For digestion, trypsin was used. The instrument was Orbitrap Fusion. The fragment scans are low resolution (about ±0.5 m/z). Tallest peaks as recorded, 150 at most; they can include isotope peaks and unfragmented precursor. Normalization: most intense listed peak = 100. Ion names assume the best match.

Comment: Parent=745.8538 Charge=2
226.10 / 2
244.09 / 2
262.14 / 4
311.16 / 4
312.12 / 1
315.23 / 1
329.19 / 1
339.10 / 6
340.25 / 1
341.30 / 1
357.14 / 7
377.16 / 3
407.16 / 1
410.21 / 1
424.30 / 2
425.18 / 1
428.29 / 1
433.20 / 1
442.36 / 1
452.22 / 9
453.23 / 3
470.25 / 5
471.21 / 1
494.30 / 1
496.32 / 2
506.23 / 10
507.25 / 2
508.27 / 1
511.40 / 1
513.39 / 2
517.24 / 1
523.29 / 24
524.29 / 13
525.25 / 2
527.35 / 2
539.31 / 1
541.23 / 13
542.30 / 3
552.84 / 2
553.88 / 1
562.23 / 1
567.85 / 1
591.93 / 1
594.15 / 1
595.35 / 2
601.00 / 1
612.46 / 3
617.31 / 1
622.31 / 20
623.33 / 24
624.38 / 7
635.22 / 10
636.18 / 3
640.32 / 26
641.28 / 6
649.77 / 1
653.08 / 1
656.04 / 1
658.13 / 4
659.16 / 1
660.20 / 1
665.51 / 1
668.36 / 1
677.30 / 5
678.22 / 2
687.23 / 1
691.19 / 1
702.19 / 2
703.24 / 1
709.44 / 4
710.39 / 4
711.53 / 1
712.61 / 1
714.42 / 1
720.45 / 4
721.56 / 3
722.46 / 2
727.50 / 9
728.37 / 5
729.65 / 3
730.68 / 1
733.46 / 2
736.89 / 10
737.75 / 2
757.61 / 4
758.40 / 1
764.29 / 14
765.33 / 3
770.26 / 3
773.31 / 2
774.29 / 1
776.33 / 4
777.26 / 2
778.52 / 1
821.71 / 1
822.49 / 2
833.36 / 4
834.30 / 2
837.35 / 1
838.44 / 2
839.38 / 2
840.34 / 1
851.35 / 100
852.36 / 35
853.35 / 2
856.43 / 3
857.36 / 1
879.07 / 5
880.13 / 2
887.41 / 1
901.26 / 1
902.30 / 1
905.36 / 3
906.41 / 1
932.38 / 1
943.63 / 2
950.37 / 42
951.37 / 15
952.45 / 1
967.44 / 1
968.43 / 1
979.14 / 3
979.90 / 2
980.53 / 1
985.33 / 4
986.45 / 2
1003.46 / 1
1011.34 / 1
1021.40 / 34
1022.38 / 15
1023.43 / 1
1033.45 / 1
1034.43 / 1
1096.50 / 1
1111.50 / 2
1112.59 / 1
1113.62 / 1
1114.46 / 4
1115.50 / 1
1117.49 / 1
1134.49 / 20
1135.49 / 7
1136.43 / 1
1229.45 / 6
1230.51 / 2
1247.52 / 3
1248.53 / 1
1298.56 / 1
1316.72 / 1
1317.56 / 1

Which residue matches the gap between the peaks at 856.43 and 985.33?
Here the gap is 128.90, a match for glutamate (E) with its residue mass of 129.04.

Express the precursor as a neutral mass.
Multiplying (m/z − 1.00728) by 2 gives a neutral mass of 1489.693 Da.

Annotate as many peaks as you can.
262.14 y2, 339.10 b3-18, 357.14 b3, 377.16 y3, 452.22 b4-18, 470.25 b4, 471.21 b4 isotope, 506.23 y4, 507.25 y4 isotope, 513.39 a5, 523.29 b5-18, 541.23 b5, 542.30 b5 isotope, 622.31 b6-18, 623.33 b6-17, 635.22 y5, 636.18 y5 isotope, 640.32 b6, 641.28 b6 isotope, 709.44 b7-18, 727.50 b7, 728.37 b7 isotope, 736.89 p-18(2+), 764.29 y6, 765.33 y6 isotope, 833.36 y7-18, 838.44 b8-18, 851.35 y7, 852.36 y7 isotope, 856.43 b8, 857.36 b8 isotope, 950.37 y8, 951.37 y8 isotope, 985.33 b9, 986.45 b9 isotope, 1021.40 y9, 1022.38 y9 isotope, 1114.46 b10, 1115.50 b10 isotope, 1134.49 y10, 1135.49 y10 isotope, 1229.45 b11, 1247.52 y11, 1248.53 y11 isotope

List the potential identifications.
ENILAVSEEEDSR
Assignment confidence: very high

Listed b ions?
b3, b4, b5, b6, b7, b8, b9, b10 and b11.

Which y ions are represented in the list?
y2, y3, y4, y5, y6, y7, y8, y9, y10 and y11.

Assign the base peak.
The peak at m/z 851.35 is assigned to y7, which represents the last 7 residues (SEEEDSR), charge 1+.